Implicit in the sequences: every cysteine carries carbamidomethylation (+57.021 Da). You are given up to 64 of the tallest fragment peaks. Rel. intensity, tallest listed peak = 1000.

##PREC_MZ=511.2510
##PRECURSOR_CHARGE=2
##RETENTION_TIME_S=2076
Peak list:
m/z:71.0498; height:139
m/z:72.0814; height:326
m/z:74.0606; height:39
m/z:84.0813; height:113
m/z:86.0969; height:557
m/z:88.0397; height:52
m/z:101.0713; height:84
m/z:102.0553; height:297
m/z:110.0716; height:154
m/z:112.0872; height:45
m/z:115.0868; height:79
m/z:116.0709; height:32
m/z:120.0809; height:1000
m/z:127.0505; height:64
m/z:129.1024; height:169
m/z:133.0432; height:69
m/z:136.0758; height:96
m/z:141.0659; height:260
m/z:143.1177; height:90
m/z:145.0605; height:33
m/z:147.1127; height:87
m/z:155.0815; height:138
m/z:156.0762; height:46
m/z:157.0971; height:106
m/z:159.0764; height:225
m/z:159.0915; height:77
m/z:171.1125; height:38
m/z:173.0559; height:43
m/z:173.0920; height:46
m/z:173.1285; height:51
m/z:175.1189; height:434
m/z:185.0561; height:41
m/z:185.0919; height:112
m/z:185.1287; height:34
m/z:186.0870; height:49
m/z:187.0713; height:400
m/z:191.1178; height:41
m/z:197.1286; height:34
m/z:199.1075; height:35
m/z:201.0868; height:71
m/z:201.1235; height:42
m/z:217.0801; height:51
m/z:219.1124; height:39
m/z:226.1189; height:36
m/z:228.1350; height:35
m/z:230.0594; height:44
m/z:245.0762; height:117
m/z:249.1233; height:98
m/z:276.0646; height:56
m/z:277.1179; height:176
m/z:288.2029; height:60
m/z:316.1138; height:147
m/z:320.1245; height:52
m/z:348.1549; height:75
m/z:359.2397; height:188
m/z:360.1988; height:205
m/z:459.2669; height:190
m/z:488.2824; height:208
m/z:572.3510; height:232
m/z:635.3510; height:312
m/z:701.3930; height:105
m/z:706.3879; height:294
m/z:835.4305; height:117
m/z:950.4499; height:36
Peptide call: ADEAFEALR
Estimated confidence: high
Molecular formula: C44H68N12O16; Calculated mass: 1020.4876 Da; Precursor error: -0.2 ppm; Matched intensity: 59%; Bonds covered: 8 of 8; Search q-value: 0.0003
Peak annotations: {"175.1189": "y1", "288.2029": "y2", "359.2397": "y3", "488.2824": "y4", "635.3510": "y5", "706.3879": "y6", "835.4305": "y7", "950.4499": "y8", "187.0713": "b2", "316.1138": "b3", "159.0764": "a2", "173.0920": "int(EA-CO)", "185.1287": "int(AL)", "191.1178": "int(AF-CO)", "201.0868": "int(EA)", "217.0801": "int(DE-CO)", "219.1124": "int(AF)", "245.0762": "int(DE)", "249.1233": "int(FE-CO)", "277.1179": "int(FE)", "348.1549": "int(EAF)", "86.0969": "immonium L/I", "88.0397": "immonium D", "102.0553": "immonium E", "112.0872": "immonium R-NH3", "120.0809": "immonium F"}

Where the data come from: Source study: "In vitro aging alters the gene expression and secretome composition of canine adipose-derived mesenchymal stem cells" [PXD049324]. This one is from Canis lupus familiaris. Conditions of this sample: strain: adipose-derived mesenchymal stem cells; material: secretome (conditioned culture medium); health: healthy donor; medium: serum-free DMEM low glucose, 48 h; extract: TCA/deoxycholate protein precipitation, trypsin digest. The protease used was trypsin. Run on Q Exactive Plus.